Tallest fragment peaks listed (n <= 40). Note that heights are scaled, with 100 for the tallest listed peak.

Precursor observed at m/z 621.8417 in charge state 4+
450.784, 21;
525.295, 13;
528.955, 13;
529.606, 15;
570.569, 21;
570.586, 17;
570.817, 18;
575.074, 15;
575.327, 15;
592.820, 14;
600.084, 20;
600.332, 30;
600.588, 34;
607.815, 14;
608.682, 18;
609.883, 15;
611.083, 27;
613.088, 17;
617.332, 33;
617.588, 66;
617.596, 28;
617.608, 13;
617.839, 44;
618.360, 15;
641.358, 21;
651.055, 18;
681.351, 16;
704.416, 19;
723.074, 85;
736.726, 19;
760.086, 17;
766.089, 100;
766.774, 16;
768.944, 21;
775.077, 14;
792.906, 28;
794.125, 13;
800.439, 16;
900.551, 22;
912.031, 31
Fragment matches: y8 900.55, y8(2+) 450.78, y12(2+) 704.42, y13(2+) 768.94, y16(2+) 912.03, y17(3+) 651.06, y19(3+) 723.07, y20(3+) 766.09, y21(4+) 600.08, b14(2+) 792.91, precursor-18(4+) 617.33, precursor-17(4+) 617.59, y21(4+)+i 600.33, y21(4+)+2i 600.59, precursor-17(4+)+i 617.84
Assignment: STESEKSAKEKELHPKTQSVLK (confidence 90%)
Formula: C106H182N30O38
Monoisotopic mass: 2483.3231 Da
Precursor mass error: +5.9 ppm
Share of listed intensity explained: 57%
Backbone bonds with an ion: 8 of 21
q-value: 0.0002
Taxon: Mus musculus
Measured neutral mass: 2483.338 Da
Residues whose order the peaks leave open: S4-E5, S7-K9, K11-H14, P15-K22

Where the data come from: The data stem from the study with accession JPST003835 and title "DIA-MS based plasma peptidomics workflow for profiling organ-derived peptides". The sample under study is from Mus musculus. Conditions of this sample: material: liver; extract: endogenous peptide extract. Proteolytic digestion was not part of the sample preparation. Which instrument? timsTOF HT.